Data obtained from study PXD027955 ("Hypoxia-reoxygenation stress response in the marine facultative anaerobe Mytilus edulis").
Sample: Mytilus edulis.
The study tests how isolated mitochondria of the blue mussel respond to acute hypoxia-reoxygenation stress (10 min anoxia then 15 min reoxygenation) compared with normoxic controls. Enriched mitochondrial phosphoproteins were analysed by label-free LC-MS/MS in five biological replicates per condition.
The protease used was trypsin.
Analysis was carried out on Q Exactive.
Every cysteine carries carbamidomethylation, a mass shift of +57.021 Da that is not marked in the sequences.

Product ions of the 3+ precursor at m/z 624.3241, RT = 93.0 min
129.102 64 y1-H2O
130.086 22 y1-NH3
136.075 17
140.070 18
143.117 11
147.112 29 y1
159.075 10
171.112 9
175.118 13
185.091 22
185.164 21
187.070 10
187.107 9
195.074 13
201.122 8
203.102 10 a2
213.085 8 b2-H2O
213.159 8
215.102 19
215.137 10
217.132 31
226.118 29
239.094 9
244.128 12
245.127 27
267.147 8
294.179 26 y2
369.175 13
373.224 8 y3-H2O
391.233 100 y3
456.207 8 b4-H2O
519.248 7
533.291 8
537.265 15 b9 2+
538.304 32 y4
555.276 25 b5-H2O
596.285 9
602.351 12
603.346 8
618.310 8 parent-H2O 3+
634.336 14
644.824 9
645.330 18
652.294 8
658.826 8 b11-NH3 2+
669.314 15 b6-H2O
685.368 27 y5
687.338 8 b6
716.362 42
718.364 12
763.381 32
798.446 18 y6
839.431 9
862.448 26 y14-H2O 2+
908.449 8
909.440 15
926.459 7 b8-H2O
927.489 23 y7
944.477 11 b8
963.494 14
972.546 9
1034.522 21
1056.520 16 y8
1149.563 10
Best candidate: ETDKVNKEELFFPFK
Confidence: firm
Competing matches: none in contention
Monoisotopic mass: 1869.9513 Da
Mass error: -0.4 ppm
Matched intensity: 46%
Bond coverage: 9 of 14
Observed mass: 1869.950 Da